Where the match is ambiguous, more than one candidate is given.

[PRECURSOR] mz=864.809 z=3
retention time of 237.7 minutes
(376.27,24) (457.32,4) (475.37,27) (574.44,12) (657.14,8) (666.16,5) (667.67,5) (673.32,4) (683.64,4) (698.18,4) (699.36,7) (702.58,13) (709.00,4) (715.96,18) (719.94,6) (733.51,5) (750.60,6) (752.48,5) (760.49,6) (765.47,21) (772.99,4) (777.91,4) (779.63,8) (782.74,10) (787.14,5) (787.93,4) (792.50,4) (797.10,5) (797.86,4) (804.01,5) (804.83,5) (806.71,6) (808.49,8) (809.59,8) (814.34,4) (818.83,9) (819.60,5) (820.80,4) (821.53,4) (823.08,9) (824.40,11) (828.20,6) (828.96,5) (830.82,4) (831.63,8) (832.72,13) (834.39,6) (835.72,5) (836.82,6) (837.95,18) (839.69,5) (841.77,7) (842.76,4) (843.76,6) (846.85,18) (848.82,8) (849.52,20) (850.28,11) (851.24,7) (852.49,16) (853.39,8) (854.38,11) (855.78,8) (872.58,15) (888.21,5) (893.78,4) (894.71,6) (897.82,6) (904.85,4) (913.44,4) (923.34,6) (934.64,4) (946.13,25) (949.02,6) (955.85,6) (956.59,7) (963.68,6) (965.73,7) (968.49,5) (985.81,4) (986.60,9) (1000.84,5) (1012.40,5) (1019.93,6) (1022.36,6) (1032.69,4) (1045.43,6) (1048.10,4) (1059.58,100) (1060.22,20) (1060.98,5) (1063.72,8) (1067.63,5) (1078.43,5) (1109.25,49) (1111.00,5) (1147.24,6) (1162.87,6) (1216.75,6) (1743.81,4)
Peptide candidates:
#1 [+229.1629]-NLLESAETEDVVDVFQVVK[+229.1629]: confident
Formula: C110[13C]8H192N24[15N]2O38; Calculated mass: 2591.4100 Da; Share of listed intensity explained: 42%; Measured neutral mass: 2591.405 Da; Specificity: one end was not made by the enzyme
Identified fragments: 376.27: y(1)+ | 475.37: y(2)+ | 574.44: y(3)+ | 699.36: b(4)+ | 702.58: y(4)+ | 715.96: b(11)++ | 765.47: b(12)++ | 804.01: y(12)++ | 823.08: b(13)++ | 849.52: y(5)+ | 872.58: b(14)++ | 946.13: b(15)++ | 986.60: b(7)+ | 1059.58: b(17)++ | 1063.72: y(7)+ | 1109.25: b(18)++ | 1162.87: y(8)+ | 1216.75: b(9)+ | 1743.81: b(14)+

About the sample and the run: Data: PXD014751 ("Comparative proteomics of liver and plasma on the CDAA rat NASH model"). Organism: Rattus norvegicus. Sample conditions: strain: Han Wistar (RjHan:WI); time: 12 weeks on diet; diet: CDAA and CSAA animals mixed in one TMT plex. Enzyme: trypsin. Recorded with CID fragmentation (instrument: Orbitrap Fusion Lumos). Fragment m/z values are accurate only to about 0.5.